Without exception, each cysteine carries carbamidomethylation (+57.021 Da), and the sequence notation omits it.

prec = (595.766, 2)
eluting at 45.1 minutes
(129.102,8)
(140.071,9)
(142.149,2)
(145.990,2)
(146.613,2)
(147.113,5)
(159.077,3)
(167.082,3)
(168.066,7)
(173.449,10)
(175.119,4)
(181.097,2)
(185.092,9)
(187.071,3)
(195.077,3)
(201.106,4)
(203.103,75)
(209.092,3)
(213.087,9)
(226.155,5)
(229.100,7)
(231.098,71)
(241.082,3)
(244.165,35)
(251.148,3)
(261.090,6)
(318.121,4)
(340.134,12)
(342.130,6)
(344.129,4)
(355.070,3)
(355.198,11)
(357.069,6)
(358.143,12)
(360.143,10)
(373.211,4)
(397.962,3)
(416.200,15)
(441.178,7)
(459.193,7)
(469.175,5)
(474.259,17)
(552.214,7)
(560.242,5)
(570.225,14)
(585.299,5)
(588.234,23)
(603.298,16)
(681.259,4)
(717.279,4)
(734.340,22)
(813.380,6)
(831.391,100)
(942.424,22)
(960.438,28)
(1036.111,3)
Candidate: TEEPMETEPK
How sure: 99%
Modifications: none | Monoisotopic mass: 1189.5173 Da | Matched intensity: 82% | Backbone bonds with an ion: 8 of 9 | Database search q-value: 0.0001 | Protein's organism: Homo sapiens
Fragment ions:
* 831.391 = y(7)+
* 203.103 = a(2)+
* 231.098 = b(2)+
* 244.165 = y(2)+
* 960.438 = y(8)+
* 588.234 = b(5)+
* 734.340 = y(6)+
* 942.424 = y(8)-H2O+
* 474.259 = y(4)+
* 603.298 = y(5)+
* 416.200 = y(7)++
* 570.225 = b(5)-H2O+
* 358.143 = internal-EPM
* 340.134 = internal-EPM-H2O
* 355.198 = y(3)-H2O+
* 360.143 = b(3)+
* 213.087 = b(2)-H2O+
* 129.102 = y(1)-H2O+
* 459.193 = internal-PMET
* 229.100 = internal-PM
* 342.130 = b(3)-H2O+
* 813.380 = y(7)-H2O+
* 261.090 = internal-ME
* 560.242 = a(5)+
* 226.155 = y(2)-H2O+
* 147.113 = y(1)+
* 717.279 = b(6)+
* 201.106 = internal-PM-CO
* 373.211 = y(3)+

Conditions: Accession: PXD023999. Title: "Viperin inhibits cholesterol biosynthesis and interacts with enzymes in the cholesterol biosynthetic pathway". Sample: Homo sapiens. Proteolysis: trypsin. Mass spectrometer: Orbitrap Fusion. Fragmentation method: HCD.